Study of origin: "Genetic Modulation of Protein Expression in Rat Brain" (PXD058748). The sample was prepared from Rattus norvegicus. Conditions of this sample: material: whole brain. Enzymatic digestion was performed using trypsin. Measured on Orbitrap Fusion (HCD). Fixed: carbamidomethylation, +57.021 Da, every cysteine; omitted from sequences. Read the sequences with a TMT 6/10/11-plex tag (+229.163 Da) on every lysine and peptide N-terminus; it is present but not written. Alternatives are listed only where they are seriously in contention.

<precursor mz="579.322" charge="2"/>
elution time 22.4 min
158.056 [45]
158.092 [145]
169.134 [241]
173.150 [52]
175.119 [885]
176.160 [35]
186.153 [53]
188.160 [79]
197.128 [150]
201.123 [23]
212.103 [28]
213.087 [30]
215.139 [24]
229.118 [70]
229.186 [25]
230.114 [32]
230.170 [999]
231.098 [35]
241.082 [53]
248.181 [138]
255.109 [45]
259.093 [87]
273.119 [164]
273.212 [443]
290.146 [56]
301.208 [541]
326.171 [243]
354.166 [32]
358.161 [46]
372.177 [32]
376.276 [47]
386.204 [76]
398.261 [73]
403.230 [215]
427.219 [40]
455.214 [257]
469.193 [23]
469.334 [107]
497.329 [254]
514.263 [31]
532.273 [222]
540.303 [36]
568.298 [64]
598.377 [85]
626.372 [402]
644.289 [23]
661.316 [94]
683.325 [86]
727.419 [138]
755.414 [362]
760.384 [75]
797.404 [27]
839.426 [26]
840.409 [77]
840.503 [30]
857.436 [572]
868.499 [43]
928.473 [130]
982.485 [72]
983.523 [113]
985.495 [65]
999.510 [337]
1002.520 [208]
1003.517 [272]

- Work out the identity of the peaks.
  y1 175.119, y2 290.146, y3 403.230, y4 532.273, y5 661.316, y6 760.384, y7 857.436, b1 301.208, b2 398.261, b3 497.329, b4 626.372, b5 755.414, b6 868.499, b7 983.523, y1-NH3 158.092, y2-NH3 273.119, y3-NH3 386.204, y4-H2O 514.263, y5-NH3 644.289, y7-H2O 839.426, y7-NH3 840.409, a1 273.212, a3 469.334, a4 598.377, a5 727.419, a6 840.503, int(PV-CO) 169.134, int(PV) 197.128, int(VE-CO) 201.123, int(VE) 229.118, int(EE-CO) 231.098, int(EE-H2O) 241.082, int(EE) 259.093, int(PVE) 326.171, int(EEL-H2O) 354.166, int(VEE) 358.161, int(EEL) 372.177, int(PVEE) 455.214, int(PVEEL) 568.298, int(PVEELD) 683.325, intact tag 230.170

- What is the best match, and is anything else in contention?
  - APVEELDR (confidence 99%)